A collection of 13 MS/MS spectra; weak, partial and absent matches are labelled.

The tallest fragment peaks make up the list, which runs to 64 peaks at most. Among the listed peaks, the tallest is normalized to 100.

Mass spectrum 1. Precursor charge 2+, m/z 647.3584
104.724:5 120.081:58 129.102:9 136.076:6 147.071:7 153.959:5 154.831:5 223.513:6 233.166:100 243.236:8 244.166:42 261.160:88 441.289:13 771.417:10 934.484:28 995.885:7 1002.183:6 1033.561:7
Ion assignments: 120.08 Imm-F, 129.10 y1-H2O, 136.08 Imm-Y, 233.17 a2, 244.17 y2, 261.16 b2, 771.42 y7, 934.48 y8, 1033.56 y9
Assignment: LFVYDLDALPK
Confidence: about even, 45%
Competing matches: LFVYDIDALPK - about even, 45%
Observed mass: 1292.702 Da

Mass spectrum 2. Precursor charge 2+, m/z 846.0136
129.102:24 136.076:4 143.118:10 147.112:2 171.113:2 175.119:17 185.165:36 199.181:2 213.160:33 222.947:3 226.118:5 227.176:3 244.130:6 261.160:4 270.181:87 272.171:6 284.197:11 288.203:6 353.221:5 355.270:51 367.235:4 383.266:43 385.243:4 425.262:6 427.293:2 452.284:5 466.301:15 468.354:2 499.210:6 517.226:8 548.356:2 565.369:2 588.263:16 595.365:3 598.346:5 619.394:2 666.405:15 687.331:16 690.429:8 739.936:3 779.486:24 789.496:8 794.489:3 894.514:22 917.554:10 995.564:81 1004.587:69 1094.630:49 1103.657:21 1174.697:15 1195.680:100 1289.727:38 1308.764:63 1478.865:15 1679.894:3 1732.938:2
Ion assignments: 143.12 Imm-K(ac), 171.11 int(GI), 175.12 y1, 185.17 a2, 199.18 int(II-CO), 213.16 b2, 227.18 int(II), 270.18 b3, 284.20 int(GII), 288.20 y2, 355.27 a4, 383.27 b4, 385.24 int(GIIT), 425.26 y3, 427.29 int(IITV), 595.37 y4, 598.35 y10^2, 666.41 y5, 739.94 y13^2, 779.49 y6, 894.51 y7, 995.56 y8, 1094.63 y9, 1195.68 y10, 1308.76 y11, 1478.87 y13
Assignment: IVGIITVTDLAK[Acetyl]HLR
Confidence: highly likely, 90%
Modified residues: acetylation on K12
Molecular formula: C77H135N21O21
Precursor error: -0.9 ppm
Cleavages seen: 13 of 14
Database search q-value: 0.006
Observed mass: 1690.013 Da

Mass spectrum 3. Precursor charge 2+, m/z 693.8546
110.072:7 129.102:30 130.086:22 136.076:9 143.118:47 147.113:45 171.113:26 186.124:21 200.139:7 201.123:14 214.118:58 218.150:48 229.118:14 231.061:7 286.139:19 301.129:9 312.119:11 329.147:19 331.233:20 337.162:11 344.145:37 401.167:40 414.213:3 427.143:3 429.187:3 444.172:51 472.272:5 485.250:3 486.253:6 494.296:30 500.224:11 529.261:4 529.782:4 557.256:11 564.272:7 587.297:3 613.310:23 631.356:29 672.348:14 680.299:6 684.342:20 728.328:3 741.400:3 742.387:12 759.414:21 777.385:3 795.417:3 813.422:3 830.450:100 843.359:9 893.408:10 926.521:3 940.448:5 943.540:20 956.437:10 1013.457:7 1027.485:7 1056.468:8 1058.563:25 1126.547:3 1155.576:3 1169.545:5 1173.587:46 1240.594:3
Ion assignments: 110.07 Imm-H, 129.10 y1-H2O, 130.09 y1-NH3, 136.08 Imm-Y, 147.11 y1, 186.12 a2, 200.14 y2-H2O, 201.12 y2-NH3, 214.12 b2, 218.15 y2, 229.12 int(ID), 231.06 int(DD), 301.13 int(HY), 329.15 b3, 331.23 y3, 337.16 int(AQH), 344.15 int(IDD), 414.21 int(HYL), 429.19 int(QHY), 444.17 b4, 472.27 y8^2, 485.25 int(HYLA), 494.30 y4, 500.22 int(AQHY), 529.26 a5, 529.78 y9^2, 557.26 b5, 587.30 y10^2, 631.36 y5, 742.39 y6-NH3, 759.41 y6, 813.42 y7-NH3, 830.45 y7, 893.41 b8, 943.54 y8, 1056.47 b9, 1058.56 y9, 1155.58 y10-H2O, 1173.59 y10, 1240.59 b11
Assignment: [Carbamyl]-GIDDIAQHYLAK
Confidence: more likely than not, 65%
Observed mass: 1385.695 Da

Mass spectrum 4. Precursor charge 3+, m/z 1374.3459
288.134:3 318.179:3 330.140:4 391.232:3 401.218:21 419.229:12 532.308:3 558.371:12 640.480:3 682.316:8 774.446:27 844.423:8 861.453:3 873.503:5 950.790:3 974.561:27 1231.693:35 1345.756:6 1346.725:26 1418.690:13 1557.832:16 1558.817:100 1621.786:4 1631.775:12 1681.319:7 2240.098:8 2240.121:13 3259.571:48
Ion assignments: 318.18 b3, 330.14 int(NNT), 391.23 a4, 401.22 b4-H2O, 419.23 b4, 532.31 b5, 558.37 y5, 774.45 y7, 844.42 b8-NH3, 861.45 b8, 873.50 y8, 974.56 y9, 1231.69 y12, 1346.73 y13, 1418.69 y28^2, 1558.82 y15, 1621.79 y32-H2O^2, 1681.32 y33^2, 2240.12 y23
Assignment: IFGTINNTPVDLTFSC[Carbamidomethyl]TPAGEAGAQPDN[Deamidated]SAVTVSEGVVRK
Confidence: more likely than not, 80%
Observed mass: 4120.016 Da

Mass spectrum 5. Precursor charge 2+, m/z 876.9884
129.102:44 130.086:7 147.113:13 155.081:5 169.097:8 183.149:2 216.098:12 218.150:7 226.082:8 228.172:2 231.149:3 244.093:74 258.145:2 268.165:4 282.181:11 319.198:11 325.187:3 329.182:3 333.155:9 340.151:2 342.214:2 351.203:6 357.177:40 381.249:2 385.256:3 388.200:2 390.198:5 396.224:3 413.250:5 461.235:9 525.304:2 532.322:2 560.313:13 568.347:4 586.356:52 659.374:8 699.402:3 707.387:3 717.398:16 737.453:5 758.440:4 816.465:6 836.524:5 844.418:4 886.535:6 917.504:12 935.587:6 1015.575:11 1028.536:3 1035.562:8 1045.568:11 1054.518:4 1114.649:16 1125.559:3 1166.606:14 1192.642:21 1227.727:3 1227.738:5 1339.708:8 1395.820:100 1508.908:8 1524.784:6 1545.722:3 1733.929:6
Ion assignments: 129.10 y1-H2O, 130.09 y1-NH3, 147.11 y1, 218.15 y2, 228.17 b2, 268.17 int(PGL), 319.20 y3, 325.19 b3-NH3, 329.18 int(QTV), 333.16 int(NAF), 342.21 b3, 385.26 a4, 396.22 b4-NH3, 413.25 b4, 532.32 a5, 560.31 b5, 568.35 y6-H2O, 586.36 y6, 707.39 b6, 717.40 y7, 816.47 y8, 917.50 y9, 1028.54 y10-NH3, 1035.56 b9, 1045.57 y10, 1166.61 b10, 1192.64 y11, 1339.71 y12, 1524.78 y14
Assignment: KVNAFFQTVMPGLTAK via the M+1 peak
Confidence: highly likely, 90%
Modified residues: none
Molecular formula: C81H130N20O21S
Cleavages seen: 12 of 15
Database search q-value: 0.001
Observed mass: 1751.962 Da (M+1 peak)

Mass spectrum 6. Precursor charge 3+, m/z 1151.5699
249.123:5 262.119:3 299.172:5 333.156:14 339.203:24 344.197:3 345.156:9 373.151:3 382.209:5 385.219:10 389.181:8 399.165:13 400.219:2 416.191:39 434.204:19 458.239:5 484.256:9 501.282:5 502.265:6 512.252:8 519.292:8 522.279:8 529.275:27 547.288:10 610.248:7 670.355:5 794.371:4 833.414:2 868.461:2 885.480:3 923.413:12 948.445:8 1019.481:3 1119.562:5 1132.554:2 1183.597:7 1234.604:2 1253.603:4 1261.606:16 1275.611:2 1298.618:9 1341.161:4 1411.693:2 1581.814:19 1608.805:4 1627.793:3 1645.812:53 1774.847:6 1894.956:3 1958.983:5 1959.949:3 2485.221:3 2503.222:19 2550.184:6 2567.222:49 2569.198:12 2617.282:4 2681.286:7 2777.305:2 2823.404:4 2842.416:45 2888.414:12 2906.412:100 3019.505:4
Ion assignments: 249.12 int(FT), 262.12 int(NF), 333.16 b3, 339.20 int(LPQ), 382.21 y6^2, 385.22 y3, 416.19 b4-H2O, 434.20 b4, 502.27 int(QLPY), 519.29 a5, 522.28 y4, 529.28 b5-H2O, 547.29 b5, 610.25 int(PYAYD), 670.36 int(PQLPYA), 868.46 b8-NH3, 885.48 b8, 1183.60 y10, 1275.61 y22-H2O^2, 1298.62 y11, 1341.16 y23^2, 1411.69 y12, 1581.81 y14-CH4SO, 1627.79 y14-H2O, 1645.81 y14, 1774.85 y15, 1958.98 y17, 2550.18 y22-H2O, 2681.29 y23, 2842.42 y25-CH4SO, 2888.41 y25-H2O, 2906.41 y25, 3019.51 y26
Assignment: ANFTLPQLPYAYDALEPHIDATTM[Oxidation]QIHHTK
Confidence: highly likely, 90%
Modified residues: oxidation on M24
Molecular formula: C156H234N40O47S
Precursor error: +0.2 ppm
Cleavages seen: 14 of 29
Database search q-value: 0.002
Observed mass: 3451.688 Da

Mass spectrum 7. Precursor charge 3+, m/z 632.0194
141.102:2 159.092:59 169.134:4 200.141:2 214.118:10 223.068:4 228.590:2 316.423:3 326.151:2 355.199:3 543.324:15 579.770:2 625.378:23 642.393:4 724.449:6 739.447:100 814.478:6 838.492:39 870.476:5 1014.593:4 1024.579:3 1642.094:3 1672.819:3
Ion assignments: 159.09 Imm-W, 214.12 int(VN), 355.20 int(PVSA), 543.32 y5, 625.38 b6, 642.39 y6, 724.45 b7, 739.45 y7, 838.49 b8, 870.48 y8, 1024.58 b9
Assignment: [Carbamyl]-RVAGVVVNWMPVSALPR
Confidence: less likely, 30%
Observed mass: 1893.036 Da

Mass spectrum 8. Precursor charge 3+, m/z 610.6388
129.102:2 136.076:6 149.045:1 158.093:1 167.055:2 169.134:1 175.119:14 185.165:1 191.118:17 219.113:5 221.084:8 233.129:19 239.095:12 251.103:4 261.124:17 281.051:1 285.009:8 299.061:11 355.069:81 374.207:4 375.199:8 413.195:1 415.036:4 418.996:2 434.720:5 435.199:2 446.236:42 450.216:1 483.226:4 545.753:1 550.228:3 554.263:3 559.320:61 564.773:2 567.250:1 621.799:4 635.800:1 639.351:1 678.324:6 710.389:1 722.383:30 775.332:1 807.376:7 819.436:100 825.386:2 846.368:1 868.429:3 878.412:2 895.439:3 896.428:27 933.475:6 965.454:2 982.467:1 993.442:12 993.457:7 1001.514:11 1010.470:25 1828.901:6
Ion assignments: 136.08 Imm-Y, 158.09 y1-NH3, 175.12 y1, 191.12 int(FA-CO), 219.11 int(FA), 233.13 int(PY-CO), 251.10 a2, 261.12 int(PY), 374.21 int(PYL), 375.20 y3, 413.20 b6^2, 435.20 b3, 446.24 y4, 545.75 b9-NH3^2, 550.23 b4, 554.26 b9^2, 559.32 y5, 635.80 b10^2, 678.32 b5, 722.38 y6, 807.38 b6-H2O, 819.44 y7, 825.39 b6, 868.43 a7, 878.41 b7-H2O, 896.43 b7, 933.48 y8, 993.44 b8-NH3, 1010.47 b8, 1828.90 parent
Assignment: DYRDKFANPYLAAER via the M+1 peak
Confidence: almost certain, 99%
Modified residues: none
Molecular formula: C82H121N23O25
Cleavages seen: 11 of 14
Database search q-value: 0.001
Observed mass: 1828.895 Da (M+1 peak)

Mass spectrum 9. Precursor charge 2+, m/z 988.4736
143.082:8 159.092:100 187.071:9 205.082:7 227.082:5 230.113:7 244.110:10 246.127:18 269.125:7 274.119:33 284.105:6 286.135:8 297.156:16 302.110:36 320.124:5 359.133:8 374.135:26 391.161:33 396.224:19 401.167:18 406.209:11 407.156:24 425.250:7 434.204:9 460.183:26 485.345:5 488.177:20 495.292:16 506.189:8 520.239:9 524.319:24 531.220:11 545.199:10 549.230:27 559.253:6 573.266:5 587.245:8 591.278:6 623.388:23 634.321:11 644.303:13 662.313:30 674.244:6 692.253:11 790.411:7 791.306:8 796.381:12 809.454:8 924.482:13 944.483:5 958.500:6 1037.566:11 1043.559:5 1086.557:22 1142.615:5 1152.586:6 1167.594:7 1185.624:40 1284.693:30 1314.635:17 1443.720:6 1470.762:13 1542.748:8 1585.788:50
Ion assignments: 143.08 b2, 159.09 Imm-W, 187.07 y2-H2O, 205.08 y2, 230.11 b3, 244.11 int(WG), 269.13 b4-H2O, 297.16 int(PAQ), 320.12 int(GFD), 359.13 int(DWG), 374.14 y3-NH3, 391.16 y3, 396.22 int(PAQV), 401.17 int(VGED), 406.21 a5, 407.16 int(SGFD), 425.25 int(KPAQ), 434.20 b5, 488.18 y4-H2O, 495.29 int(PAQVV), 506.19 y4, 531.22 b6-H2O, 549.23 b6, 634.32 a7, 644.30 b7-H2O, 662.31 b7, 674.24 y6-H2O, 692.25 y6, 790.41 b8, 958.50 b10, 1086.56 b11, 1185.62 b12, 1284.69 b13, 1314.64 y12, 1470.76 b15, 1542.75 y14, 1585.79 b16
Assignment: AASGFDIKPAQVVGEDWGQ[Deamidated]
Confidence: almost certain, 98%
Modified residues: deamidation on Q19
Molecular formula: C88H130N22O30
Precursor error: +0.2 ppm
Cleavages seen: 13 of 18
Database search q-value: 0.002
Observed mass: 1974.933 Da

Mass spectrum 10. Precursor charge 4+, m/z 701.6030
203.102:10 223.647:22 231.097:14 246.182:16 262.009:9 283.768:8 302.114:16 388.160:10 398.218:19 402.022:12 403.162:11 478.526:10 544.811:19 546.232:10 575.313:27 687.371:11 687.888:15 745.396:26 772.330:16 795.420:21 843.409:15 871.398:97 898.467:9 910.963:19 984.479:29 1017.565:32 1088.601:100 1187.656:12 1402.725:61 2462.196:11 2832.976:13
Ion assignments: 203.10 int(TE-CO), 231.10 int(TE), 246.18 y2, 302.11 int(DW), 388.16 int(YSH), 403.16 int(TDW), 544.81 y10^2, 546.23 b5, 575.31 y5, 687.37 y12^2, 772.33 b7, 795.42 y14^2, 871.40 b8, 984.48 b9, 1017.57 y9, 1088.60 y10, 1187.66 y11
Assignment: ASYSHPEVLTETDWVASNLKNQSVK
Confidence: highly likely, 90%
Modified residues: none
Molecular formula: C123H191N33O42
Precursor error: +0.2 ppm
Cleavages seen: 11 of 24
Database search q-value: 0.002
Observed mass: 2802.383 Da

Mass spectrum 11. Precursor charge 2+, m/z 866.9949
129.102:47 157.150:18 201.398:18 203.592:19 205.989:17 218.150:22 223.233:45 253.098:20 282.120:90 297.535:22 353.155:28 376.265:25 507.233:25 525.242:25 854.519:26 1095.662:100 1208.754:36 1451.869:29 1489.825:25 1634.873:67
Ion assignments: 129.10 y1-H2O, 282.12 b2, 353.16 b3, 507.23 b5-H2O, 525.24 b5, 854.52 y8, 1095.66 y10, 1208.75 y11, 1451.87 y14
Assignment: [Carbamyl]-THATAIQIGRPANIVK
Confidence: less likely, 35%
Observed mass: 1731.975 Da

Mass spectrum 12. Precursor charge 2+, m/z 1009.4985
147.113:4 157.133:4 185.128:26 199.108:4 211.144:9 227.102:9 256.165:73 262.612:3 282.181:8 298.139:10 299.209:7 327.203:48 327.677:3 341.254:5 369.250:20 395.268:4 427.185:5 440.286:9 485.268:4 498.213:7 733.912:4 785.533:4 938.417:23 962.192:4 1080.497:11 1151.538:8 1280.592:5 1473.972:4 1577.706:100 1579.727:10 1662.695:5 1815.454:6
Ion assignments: 147.11 y1, 157.13 a2, 185.13 b2, 199.11 int(PE-CO), 227.10 int(PE), 256.17 b3, 282.18 int(LAP), 298.14 int(APE), 327.20 int(AALA), 341.25 a4, 369.25 b4, 427.19 int(PEAE), 440.29 b5, 938.42 y9, 1080.50 y11, 1151.54 y12, 1577.71 y16
Assignment: LAALAPEAEAAAGENADYAAK via the M+1 peak
Confidence: highly likely, 90%
Modified residues: none
Molecular formula: C87H137N23O32
Cleavages seen: 8 of 20
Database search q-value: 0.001
Observed mass: 2016.982 Da (M+1 peak)

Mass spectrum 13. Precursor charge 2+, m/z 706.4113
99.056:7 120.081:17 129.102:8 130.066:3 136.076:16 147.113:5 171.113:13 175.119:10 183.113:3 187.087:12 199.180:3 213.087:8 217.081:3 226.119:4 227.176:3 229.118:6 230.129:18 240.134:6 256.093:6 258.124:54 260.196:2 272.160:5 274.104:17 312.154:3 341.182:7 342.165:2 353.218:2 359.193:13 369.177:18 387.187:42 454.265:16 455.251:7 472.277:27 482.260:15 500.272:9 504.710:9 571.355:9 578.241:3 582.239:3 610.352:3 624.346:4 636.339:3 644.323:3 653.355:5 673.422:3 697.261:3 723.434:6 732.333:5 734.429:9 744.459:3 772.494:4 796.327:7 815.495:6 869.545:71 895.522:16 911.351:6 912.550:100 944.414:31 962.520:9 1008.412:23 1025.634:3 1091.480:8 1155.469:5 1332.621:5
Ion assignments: 129.10 y1-H2O, 147.11 y1, 171.11 b2, 240.13 int(PAA), 256.09 int(GTD-H2O), 260.20 y2, 272.16 b3, 274.10 int(GTD), 353.22 int(LPAA), 359.19 a4, 369.18 b4-H2O, 387.19 b4, 472.28 a5, 482.26 b5-H2O, 500.27 b5, 624.35 b12-H2O^2, 673.42 y5, 744.46 y6, 815.50 y7, 895.52 y8-NH3, 912.55 y8, 1025.63 y9
Assignment: LGTDLPAALEK[Carbamyl]LK
Confidence: highly likely, 90%
Modified residues: carbamylation on K11
Molecular formula: C63H110N16O20
Precursor error: -0.1 ppm
Cleavages seen: 9 of 12
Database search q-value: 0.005
Observed mass: 1410.808 Da

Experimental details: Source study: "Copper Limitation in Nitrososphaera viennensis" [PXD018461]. Sample organism: Nitrososphaera viennensis EN76. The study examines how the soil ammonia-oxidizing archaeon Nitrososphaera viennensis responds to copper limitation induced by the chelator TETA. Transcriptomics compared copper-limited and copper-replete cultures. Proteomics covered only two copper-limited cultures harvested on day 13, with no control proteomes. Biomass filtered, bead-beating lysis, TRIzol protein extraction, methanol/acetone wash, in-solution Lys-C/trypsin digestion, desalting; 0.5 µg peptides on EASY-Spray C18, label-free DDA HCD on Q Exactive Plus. Proteolysis was carried out with trypsin. MS/MS acquired on Q Exactive Plus. Charge deconvolution was applied to those fragments whose charge was readable.